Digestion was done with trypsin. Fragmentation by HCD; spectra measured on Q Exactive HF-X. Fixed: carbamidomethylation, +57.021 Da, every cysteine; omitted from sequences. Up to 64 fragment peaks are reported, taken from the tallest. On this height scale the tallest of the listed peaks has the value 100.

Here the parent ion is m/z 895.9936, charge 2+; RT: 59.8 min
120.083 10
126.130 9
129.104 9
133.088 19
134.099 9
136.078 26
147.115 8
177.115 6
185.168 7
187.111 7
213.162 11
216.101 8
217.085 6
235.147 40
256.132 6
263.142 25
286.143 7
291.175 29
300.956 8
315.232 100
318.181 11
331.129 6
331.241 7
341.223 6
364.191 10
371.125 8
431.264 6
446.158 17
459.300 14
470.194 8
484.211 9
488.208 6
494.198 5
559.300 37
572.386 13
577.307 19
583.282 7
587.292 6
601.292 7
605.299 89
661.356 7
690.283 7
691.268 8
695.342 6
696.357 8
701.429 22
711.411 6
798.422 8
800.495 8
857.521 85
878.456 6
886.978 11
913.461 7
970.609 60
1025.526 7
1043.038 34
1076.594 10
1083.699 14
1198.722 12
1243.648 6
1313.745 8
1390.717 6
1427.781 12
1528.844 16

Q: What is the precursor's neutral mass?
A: 1789.973 Da, calculated as (m/z − 1.00728) × 2.

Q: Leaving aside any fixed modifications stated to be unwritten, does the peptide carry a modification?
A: The answer is no.

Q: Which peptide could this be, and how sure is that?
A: VYTNDDIIGVELGAALK
Probability correct: 99%

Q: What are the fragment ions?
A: 857.521 -> y9, 970.609 -> y10, 235.147 -> a2, 136.078 -> imm Y, 263.142 -> b2, 701.429 -> y7, 446.158 -> internal-TNDD, 1528.844 -> y15, 459.300 -> y5, 1083.699 -> y11, 572.386 -> y6, 1427.781 -> y14, 1198.722 -> y12, 886.978 -> precursor-H2O²⁺, 364.191 -> b3, 129.104 -> y1-H2O, 1313.745 -> y13, 691.268 -> b6-NH3, 800.495 -> y8, 147.115 -> y1, 331.241 -> y3, 690.283 -> b6-H2O, 286.143 -> internal-GVE, 331.129 -> internal-TND, 494.198 -> internal-YTND

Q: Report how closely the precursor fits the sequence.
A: By calculation the m/z is 895.9804, which means an error of +14.8 ppm.

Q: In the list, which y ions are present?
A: y1, y3, y5, y6, y7, y8, y9, y10, y11, y12, y13, y14 and y15.